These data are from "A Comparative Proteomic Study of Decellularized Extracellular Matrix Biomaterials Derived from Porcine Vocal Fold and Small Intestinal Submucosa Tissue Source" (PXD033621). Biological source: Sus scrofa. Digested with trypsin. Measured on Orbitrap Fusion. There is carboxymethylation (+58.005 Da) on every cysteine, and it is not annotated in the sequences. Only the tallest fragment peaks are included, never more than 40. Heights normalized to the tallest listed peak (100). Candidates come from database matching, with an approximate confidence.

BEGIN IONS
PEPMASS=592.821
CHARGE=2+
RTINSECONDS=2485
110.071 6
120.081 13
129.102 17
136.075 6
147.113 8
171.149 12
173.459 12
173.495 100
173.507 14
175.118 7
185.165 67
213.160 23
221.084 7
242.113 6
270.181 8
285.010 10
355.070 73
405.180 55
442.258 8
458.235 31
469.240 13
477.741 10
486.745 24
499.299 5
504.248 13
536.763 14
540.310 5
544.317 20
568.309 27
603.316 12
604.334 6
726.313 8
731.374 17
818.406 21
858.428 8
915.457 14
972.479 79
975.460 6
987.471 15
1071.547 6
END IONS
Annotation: 147.113: y1, 405.180: y3, 504.248: y4, 603.316: y5, 731.374: y7, 818.406: y8, 915.457: y9, 458.235: y9^2, 972.479: y10, 486.745: y10^2, 1071.547: y11, 213.160: b2, 270.181: b3, 129.102: y1-H2O, 477.741: y10-H2O^2, 185.165: a2, 242.113: int GPS
Call: IVGPSGAVVPCK
Probability: 0.99
PTMs: only the fixed ones
Molecular formula: C52H89N13O16S
Share of listed intensity explained: 51%
Backbone bonds with an ion: 9 of 11
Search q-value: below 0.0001
Order not fixed by the main ion series: G6-A7, P10-C11